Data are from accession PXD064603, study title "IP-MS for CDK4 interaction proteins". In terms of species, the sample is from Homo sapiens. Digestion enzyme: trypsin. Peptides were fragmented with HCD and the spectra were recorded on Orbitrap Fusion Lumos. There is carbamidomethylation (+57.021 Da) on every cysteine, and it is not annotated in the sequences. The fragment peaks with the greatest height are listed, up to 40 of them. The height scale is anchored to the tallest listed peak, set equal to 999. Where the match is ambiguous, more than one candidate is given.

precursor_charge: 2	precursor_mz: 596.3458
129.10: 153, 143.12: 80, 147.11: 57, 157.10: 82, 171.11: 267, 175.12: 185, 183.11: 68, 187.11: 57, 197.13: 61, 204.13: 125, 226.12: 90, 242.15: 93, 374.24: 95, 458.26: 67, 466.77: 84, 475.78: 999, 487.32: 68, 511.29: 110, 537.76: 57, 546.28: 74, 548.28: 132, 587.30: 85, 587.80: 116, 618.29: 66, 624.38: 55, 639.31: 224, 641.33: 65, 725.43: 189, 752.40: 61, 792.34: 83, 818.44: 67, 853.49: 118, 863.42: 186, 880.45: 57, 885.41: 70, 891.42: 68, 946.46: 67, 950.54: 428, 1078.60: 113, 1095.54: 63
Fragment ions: none made
Best hit: unidentified